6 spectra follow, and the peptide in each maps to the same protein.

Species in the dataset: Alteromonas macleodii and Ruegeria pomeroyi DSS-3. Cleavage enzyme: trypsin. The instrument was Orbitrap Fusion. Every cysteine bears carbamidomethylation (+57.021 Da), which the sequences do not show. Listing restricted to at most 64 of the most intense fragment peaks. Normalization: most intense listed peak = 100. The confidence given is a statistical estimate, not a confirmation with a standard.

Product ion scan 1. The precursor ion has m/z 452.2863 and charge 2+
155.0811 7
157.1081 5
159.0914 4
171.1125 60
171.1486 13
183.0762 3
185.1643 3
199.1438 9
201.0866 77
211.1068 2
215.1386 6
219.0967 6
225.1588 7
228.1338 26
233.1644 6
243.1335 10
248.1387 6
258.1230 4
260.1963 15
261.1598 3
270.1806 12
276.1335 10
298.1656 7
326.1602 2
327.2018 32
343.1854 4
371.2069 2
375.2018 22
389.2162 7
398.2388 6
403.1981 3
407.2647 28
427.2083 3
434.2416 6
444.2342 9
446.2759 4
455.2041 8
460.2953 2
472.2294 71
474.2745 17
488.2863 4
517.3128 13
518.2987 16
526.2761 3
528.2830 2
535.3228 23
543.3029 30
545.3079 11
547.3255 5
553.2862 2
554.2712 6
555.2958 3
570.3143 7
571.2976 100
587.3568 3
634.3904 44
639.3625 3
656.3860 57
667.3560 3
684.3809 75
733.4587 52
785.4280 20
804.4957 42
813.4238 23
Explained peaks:
mz,ion
260.20,y2 +IK
407.26,y3 +F
535.32,y4 +Q
634.39,y5 +V
733.46,y6 +V
804.50,y7 +A
171.11,b2 +VA
270.18,b3 +V
517.31,y4-H2O
518.30,y4-NH3
327.20,int VVQ
375.20,int VQF
389.22,int QFI
398.24,int AVVQ
488.29,int VQFI
ID: VAVVQFIK
ID confidence: 0.99
Another precursor seems to contribute: RWEVLEA (2+, m/z 451.74): y2 219.10, b2 343.19, b3 472.23, b4 571.30, b5 684.38, b6 813.42

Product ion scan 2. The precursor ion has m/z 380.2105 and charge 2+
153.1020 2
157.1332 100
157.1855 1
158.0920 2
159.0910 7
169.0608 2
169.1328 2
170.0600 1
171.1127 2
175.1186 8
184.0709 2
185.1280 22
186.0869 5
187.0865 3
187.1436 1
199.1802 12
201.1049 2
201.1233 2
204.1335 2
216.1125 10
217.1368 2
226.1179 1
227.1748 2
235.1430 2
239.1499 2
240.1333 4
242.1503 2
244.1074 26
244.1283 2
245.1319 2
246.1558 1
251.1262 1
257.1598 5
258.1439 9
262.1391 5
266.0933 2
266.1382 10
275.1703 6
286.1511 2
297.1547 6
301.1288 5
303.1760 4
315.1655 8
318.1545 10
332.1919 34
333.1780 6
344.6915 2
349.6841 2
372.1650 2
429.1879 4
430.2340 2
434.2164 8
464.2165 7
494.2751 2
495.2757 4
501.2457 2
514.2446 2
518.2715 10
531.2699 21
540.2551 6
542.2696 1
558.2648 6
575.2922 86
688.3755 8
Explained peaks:
mz,ion
275.17,y2 +QK
332.19,y3 +G
518.27,y4 +W
575.29,y5 +G
688.38,y6 +L
344.69,y6^2
185.13,b2 +AL
242.15,b3 +G
257.16,y2-H2O
258.14,y2-NH3
315.17,y3-NH3
501.25,y4-NH3
251.13,y4-NH3^2
558.26,y5-NH3
157.13,a2
158.09,int GQ-CO
171.11,int LG
186.09,int GQ
216.11,int GW-CO
244.11,int GW
301.13,int GWG
372.17,int WGQ
429.19,int GWGQ
159.09,imm. W
ID: ALGWGQK
ID confidence: 0.99

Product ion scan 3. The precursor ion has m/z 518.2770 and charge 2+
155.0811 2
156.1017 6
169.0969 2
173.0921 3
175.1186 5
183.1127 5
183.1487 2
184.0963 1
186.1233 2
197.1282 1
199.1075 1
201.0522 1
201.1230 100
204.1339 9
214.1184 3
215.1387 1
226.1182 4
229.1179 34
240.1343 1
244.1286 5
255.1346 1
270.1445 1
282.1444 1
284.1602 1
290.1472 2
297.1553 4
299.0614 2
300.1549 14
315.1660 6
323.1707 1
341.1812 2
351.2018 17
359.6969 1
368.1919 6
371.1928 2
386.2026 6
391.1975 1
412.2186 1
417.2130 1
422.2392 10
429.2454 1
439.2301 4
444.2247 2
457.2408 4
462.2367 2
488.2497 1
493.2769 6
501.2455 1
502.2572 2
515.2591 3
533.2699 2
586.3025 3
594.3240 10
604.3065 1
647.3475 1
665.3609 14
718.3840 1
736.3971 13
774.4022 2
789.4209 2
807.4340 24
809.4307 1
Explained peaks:
mz,ion
204.13,y2 +GK
351.20,y3 +F
422.24,y4 +A
493.28,y5 +A
594.32,y6 +T
665.36,y7 +A
736.40,y8 +A
807.43,y9 +A
229.12,b2 +DI
300.15,b3 +A
371.19,b4 +A
186.12,y2-H2O
647.35,y7-H2O
718.38,y8-H2O
359.70,y8-H2O^2
789.42,y9-H2O
282.14,b3-H2O
201.12,a2
155.08,int AT-H2O
173.09,int AT
214.12,int AAA
226.12,int AAT-H2O
244.13,int AAT
290.15,int AAF
315.17,int AAAT
391.20,int TAAF
ID: DIAAATAAFGK
ID confidence: 0.99

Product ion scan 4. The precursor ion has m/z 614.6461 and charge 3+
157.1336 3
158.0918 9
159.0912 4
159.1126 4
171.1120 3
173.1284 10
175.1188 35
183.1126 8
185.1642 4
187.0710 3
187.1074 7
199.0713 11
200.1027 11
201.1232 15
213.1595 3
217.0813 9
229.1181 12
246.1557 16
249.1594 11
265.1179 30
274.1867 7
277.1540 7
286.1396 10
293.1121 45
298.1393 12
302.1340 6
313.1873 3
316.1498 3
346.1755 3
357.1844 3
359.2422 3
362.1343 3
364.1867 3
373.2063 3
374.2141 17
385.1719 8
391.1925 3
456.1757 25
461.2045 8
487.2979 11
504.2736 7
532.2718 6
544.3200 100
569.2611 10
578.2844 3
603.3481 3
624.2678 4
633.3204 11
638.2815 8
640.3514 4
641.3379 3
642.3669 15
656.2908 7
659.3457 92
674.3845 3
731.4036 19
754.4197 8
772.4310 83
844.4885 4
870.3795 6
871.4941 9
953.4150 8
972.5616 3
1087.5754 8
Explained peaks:
mz,ion
175.12,y1 +R
246.16,y2 +A
374.21,y3 +Q
487.30,y4 +L
544.32,y5 +G
659.35,y6 +D
772.43,y7 +L
871.49,y8 +V
1087.58,y10 +DT
293.11,b2 +YE
456.18,b3 +Y
569.26,b4 +L
656.29,b5 +S
870.38,b7 +VD
158.09,y1-NH3
357.18,y3-NH3
641.34,y6-H2O
754.42,y7-H2O
638.28,b5-H2O
953.42,b8-H2O
265.12,a2
159.11,int SV-CO
171.11,int GL
173.13,int LS-CO
183.11,int LS-H2O
185.16,int VL-CO
187.11,int SV
199.07,int DT-H2O
200.10,int QA
201.12,int LS
213.16,int VL
217.08,int DT
229.12,int LD
249.16,int YL-CO
277.15,int YL
286.14,int LDG
298.14,int VDT-H2O
302.13,int SVD
313.19,int LQA
316.15,int VDT
346.18,int YLS-H2O
364.19,int YLS
ID: YEYLSVDTVLDGLQAR
ID confidence: 0.99

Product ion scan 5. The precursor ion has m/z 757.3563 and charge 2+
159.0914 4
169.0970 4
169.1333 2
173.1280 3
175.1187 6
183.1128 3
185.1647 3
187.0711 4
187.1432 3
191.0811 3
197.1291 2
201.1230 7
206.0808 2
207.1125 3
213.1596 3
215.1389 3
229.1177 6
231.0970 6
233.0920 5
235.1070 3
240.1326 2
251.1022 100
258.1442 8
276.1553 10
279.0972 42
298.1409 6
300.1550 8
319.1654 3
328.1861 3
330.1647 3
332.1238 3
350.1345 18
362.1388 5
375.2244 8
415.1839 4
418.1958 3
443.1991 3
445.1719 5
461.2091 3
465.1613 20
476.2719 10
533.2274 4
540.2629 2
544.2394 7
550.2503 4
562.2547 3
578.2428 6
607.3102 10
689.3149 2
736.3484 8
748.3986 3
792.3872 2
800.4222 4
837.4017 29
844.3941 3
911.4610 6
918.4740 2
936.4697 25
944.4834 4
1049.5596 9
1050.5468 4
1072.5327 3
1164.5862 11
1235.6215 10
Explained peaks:
mz,ion
276.16,y2 +EK
375.22,y3 +V
476.27,y4 +T
607.31,y5 +M
736.35,y6 +E
837.40,y7 +T
936.47,y8 +V
1049.56,y9 +L
1164.59,y10 +D
1235.62,y11 +A
279.10,b2 +DY
350.13,b3 +A
465.16,b4 +D
578.24,b5 +L
258.14,y2-H2O
332.12,b3-H2O
251.10,a2
550.25,a5
173.13,int VT-CO
183.11,int VT-H2O
185.16,int LV-CO
187.07,int AD
201.12,int VT
207.11,int YA-CO
213.16,int LV
229.12,int DL
231.10,int TE
235.11,int YA
300.16,int ADL
328.19,int DLV
330.16,int VTE
362.14,int TEM
461.21,int VTEM
ID: DYADLVTEMTVEK
ID confidence: 0.99

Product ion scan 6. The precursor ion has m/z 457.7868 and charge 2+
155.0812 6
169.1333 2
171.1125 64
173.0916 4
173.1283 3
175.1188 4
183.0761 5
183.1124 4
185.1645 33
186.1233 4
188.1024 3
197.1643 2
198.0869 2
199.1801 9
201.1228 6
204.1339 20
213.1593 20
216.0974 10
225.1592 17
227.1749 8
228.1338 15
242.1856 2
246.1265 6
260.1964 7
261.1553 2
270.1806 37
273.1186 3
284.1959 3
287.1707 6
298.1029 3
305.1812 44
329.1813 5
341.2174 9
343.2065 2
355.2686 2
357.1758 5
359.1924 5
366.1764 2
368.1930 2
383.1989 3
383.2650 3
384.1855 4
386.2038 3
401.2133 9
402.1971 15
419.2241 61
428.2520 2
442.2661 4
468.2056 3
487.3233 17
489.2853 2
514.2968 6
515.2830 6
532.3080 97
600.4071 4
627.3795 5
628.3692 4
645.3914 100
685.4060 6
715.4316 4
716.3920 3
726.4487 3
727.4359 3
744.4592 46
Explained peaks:
mz,ion
204.13,y2 +GK
305.18,y3 +T
419.22,y4 +N
532.31,y5 +I
645.39,y6 +L
744.46,y7 +V
171.11,b2 +GL
270.18,b3 +V
383.27,b4 +L
186.12,y2-H2O
287.17,y3-H2O
401.21,y4-H2O
402.20,y4-NH3
514.30,y5-H2O
515.28,y5-NH3
627.38,y6-H2O
628.37,y6-NH3
726.45,y7-H2O
727.44,y7-NH3
242.19,a3
355.27,a4
185.16,int LV-CO
188.10,int NT-CO
198.09,int NT-H2O
199.18,int LI-CO
213.16,int LV
216.10,int NT
227.17,int LI
228.13,int IN
273.12,int NTG
329.18,int INT
341.22,int LIN
386.20,int INTG
442.27,int LINT
ID: GLVLINTGK
ID confidence: 0.99

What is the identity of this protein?
Corrinoid adenosyltransferase (cobO, Q5LX46, Ruegeria pomeroyi).

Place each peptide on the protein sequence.
GLVLINTGK (31-39), ALGWGQK (54-60), VAVVQFIK (61-68), DIAAATAAFGK (104-114), YEYLSVDTVLDGLQAR (138-153), DYADLVTEMTVEK (172-184).

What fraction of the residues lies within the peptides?
In residues: 64 of 199, or 32%.